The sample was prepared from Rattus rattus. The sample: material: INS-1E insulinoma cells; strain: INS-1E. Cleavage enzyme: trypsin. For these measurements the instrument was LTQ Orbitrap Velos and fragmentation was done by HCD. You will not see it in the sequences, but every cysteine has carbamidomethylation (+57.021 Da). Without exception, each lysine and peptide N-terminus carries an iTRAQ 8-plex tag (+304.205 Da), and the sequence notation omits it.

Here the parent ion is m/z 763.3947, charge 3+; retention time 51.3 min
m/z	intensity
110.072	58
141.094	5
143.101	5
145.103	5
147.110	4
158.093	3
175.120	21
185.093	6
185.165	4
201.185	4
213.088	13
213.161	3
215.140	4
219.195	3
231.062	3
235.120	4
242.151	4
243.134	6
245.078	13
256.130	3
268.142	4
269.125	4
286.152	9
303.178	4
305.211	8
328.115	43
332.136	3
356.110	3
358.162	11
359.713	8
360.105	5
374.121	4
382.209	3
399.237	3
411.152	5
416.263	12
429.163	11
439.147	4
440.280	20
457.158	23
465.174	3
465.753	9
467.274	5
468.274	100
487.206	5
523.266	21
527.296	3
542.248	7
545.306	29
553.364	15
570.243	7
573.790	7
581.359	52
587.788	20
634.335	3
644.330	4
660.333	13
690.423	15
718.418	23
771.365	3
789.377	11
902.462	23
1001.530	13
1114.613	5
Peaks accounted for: 175.120 -> y1 | 303.178 -> y2 | 416.263 -> y3 | 545.306 -> y4 | 660.333 -> y5 | 789.377 -> y6 | 902.462 -> y7 | 1001.530 -> y8 | 1114.613 -> y9 | 468.274 -> b1 | 581.359 -> b2 | 718.418 -> b3 | 359.713 -> b3²⁺ | 465.753 -> b5²⁺ | 523.266 -> b6²⁺ | 587.788 -> b7²⁺ | 644.330 -> b8²⁺ | 158.093 -> y1-NH3 | 286.152 -> y2-NH3 | 399.237 -> y3-NH3 | 527.296 -> y4-H2O | 771.365 -> y6-H2O | 440.280 -> a1 | 553.364 -> a2 | 690.423 -> a3 | 185.093 -> PD-CO internal | 185.165 -> LV-CO internal | 213.088 -> PD internal | 213.161 -> LV internal | 215.140 -> EL-CO internal | 231.062 -> DD internal | 235.120 -> HP internal | 242.151 -> LQ internal | 243.134 -> EL internal | 245.078 -> DE internal | 328.115 -> PDD internal | 356.110 -> EDE-H2O internal | 358.162 -> DEL internal | 360.105 -> DDE internal | 374.121 -> EDE internal | 457.158 -> PDDE internal | 465.174 -> HPDD internal | 487.206 -> LEDE internal | 570.243 -> PDDEL internal | 110.072 -> Imm-H | 305.211 -> cleaved tag
Peptide matches:
1. YIHPDDELVLEDELQR: 99%
Modifications: only the fixed ones
Molecular formula: C94[13C]7H158N25[15N]O34
Theoretical neutral mass: 2287.1639 Da
Precursor mass error: -0.7 ppm
Bonds covered: 14 of 15
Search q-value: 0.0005
Protein: DNA polymerase delta subunit 2 (Pold2, Q6AXY4)
Measured neutral mass: 2287.162 Da
Order not shown by the fragments: P4-D5